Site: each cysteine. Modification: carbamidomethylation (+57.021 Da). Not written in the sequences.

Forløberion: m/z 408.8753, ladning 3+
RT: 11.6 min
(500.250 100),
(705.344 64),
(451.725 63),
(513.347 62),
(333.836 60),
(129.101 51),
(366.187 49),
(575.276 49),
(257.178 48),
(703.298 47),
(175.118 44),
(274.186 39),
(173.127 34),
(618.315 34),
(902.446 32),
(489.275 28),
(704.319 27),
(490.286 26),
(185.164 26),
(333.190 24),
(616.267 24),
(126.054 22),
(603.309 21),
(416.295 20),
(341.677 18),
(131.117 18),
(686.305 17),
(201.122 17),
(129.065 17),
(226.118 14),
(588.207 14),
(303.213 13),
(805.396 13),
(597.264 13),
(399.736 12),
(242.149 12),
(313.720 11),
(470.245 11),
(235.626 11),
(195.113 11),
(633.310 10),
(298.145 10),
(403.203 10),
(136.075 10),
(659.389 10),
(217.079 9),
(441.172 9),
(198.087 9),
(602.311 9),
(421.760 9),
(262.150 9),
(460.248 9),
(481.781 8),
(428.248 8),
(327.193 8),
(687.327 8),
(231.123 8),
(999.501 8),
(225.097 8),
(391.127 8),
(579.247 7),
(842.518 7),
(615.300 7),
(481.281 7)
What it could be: {"GAPPPTAYHASR": 0.99}
Molecular formula: C54H81N17O16
Monoisotopic mass: 1223.6047 Da
Precursor mass error: -0.5 ppm
Neutral mass: 1223.604 Da
Marked peaks:
(500.250 100) [y9++],
(705.344 64) [n/a],
(451.725 63) [y8++],
(513.347 62) [n/a],
(333.836 60) [y9+++],
(129.101 51) [n/a],
(366.187 49) [y10+++],
(575.276 49) [n/a],
(257.178 48) [n/a],
(703.298 47) [n/a],
(175.118 44) [y1+],
(274.186 39) [n/a],
(173.127 34) [n/a],
(618.315 34) [n/a],
(902.446 32) [y8+],
(489.275 28) [n/a],
(704.319 27) [n/a],
(490.286 26) [n/a],
(185.164 26) [n/a],
(333.190 24) [y3+],
(616.267 24) [n/a],
(126.054 22) [n/a],
(603.309 21) [n/a],
(416.295 20) [n/a],
(341.677 18) [n/a],
(131.117 18) [n/a],
(686.305 17) [n/a],
(201.122 17) [n/a],
(129.065 17) [b2+],
(226.118 14) [b3+],
(588.207 14) [n/a],
(303.213 13) [n/a],
(805.396 13) [y7+],
(597.264 13) [n/a],
(399.736 12) [n/a],
(242.149 12) [n/a],
(313.720 11) [n/a],
(470.245 11) [y4+],
(235.626 11) [y4++],
(195.113 11) [n/a],
(633.310 10) [y5+],
(298.145 10) [n/a],
(403.203 10) [y7++],
(136.075 10) [immonium Y],
(659.389 10) [n/a],
(217.079 9) [n/a],
(441.172 9) [n/a],
(198.087 9) [n/a],
(602.311 9) [n/a],
(421.760 9) [n/a],
(262.150 9) [y2+],
(460.248 9) [n/a],
(481.781 8) [n/a],
(428.248 8) [n/a],
(327.193 8) [n/a],
(687.327 8) [y6-NH3+],
(231.123 8) [n/a],
(999.501 8) [y9+],
(225.097 8) [n/a],
(391.127 8) [n/a],
(579.247 7) [n/a],
(842.518 7) [n/a],
(615.300 7) [y5-H2O+],
(481.281 7) [n/a]

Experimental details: Sample origin: Caenorhabditis elegans. The sample: material: embryos; treatment: heat stress (26 °C); extract: GFP-Trap immunoprecipitation. The digesting enzyme was trypsin. Instrument = Orbitrap Exploris 480; fragmentation = HCD.